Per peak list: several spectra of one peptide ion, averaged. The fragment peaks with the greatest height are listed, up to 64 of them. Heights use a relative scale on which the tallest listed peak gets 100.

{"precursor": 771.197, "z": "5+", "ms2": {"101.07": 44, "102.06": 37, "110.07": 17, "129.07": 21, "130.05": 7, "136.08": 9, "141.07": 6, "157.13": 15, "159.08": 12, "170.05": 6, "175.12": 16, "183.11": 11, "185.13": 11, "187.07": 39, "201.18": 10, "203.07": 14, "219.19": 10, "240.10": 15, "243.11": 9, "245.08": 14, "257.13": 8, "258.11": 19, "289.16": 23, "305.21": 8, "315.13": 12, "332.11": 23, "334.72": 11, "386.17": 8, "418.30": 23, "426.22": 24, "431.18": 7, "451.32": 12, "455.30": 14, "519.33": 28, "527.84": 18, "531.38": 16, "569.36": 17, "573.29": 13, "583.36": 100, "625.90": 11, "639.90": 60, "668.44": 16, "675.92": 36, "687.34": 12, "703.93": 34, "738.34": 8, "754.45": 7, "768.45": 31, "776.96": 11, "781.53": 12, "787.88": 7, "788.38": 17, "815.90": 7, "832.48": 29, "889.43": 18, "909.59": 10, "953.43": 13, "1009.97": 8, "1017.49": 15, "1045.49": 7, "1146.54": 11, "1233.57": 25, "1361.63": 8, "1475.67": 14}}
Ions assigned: 583.36 b(7)++, 639.90 b(8)++, 101.07 Q immonium, 187.07 internal-GE, 102.06 E immonium, 703.93 b(10)++, 768.45 b(11)++, 832.48 b(12)++, 519.33 b(6)++, 1233.57 y(10)+, 426.22 y(3)+, 332.11 internal-SDE, 289.16 y(2)+, 418.30 b(1)+, 129.07 internal-AG, 258.11 internal-EQ, 889.43 y(7)+, 110.07 H immonium, 788.38 y(6)+, 668.44 b(3)+, 175.12 y(1)+, 531.38 b(2)+, 240.10 internal-EQ-H2O, 1017.49 y(8)+, 157.13 internal-LA-CO, 203.07 internal-SD, 455.30 b(5)++, 1475.67 y(12)+, 245.08 internal-DE, 573.29 y(4)+, 953.43 y(16)++, 687.34 y(5)+, 781.53 b(4)+, 315.13 internal-GEQ, 159.08 internal-GE-CO, 1146.54 y(9)+, 334.72 b(3)++, 185.13 internal-LA, 909.59 b(5)+, 243.11 internal-NQ, 305.21 intact tag, 1361.63 y(11)+, 386.17 internal-AGEQ, 1009.97 y(17)++, 738.34 y(12)++, 257.13 internal-QQ, 431.18 internal-SDEV, 1045.49 y(18)++, 787.88 y(13)++
Shortlist:
1. [iTRAQ8plex]-ILHIQQQLAGEQVALSDEVNQSEQTTNFHNR - 99%
Mods: an iTRAQ 8-plex tag on the N-terminus
Chemical formula: C157[13C]7H263N50[15N]O56
Bonds covered: 27 of 30
Protein match: Glutaminase 1 (glsA1, P77454)
Protein positions: 139-169

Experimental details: Sample: Escherichia coli. Acquired with HCD fragmentation.